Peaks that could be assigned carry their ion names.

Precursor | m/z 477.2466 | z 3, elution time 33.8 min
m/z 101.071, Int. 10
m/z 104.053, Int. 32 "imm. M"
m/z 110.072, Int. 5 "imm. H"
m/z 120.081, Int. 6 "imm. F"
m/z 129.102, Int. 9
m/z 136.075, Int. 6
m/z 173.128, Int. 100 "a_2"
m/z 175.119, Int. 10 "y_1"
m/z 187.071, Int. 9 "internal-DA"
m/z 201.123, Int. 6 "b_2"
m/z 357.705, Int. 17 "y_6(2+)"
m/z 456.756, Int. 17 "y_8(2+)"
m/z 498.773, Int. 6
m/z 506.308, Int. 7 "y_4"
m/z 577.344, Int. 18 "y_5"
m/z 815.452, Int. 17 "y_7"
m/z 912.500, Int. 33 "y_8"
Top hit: TVDAMPTHAAFLR (prob. 0.99)
Modifications: none
Theoretical neutral mass: 1428.7184 Da
Share of listed intensity explained: 90%
Backbone bonds with an ion: 7 of 12
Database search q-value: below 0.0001
From protein: Tryptophan halogenase (CCNA_02896, A0A0H3CBS9)
Position in protein: 481-493
Residues the ladder does not order: T1-V2, D3-M5, A10-L12

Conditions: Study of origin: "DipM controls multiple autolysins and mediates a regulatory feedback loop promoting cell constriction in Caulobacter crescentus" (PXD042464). The origin of the sample is Caulobacter vibrioides. Experimental condition: strain: NA1000 derivative; material: cells; extract: anti-FLAG co-immunoprecipitation after formaldehyde crosslinking. The digestion used trypsin. Fragment spectra were generated by HCD and measured on Q Exactive Plus.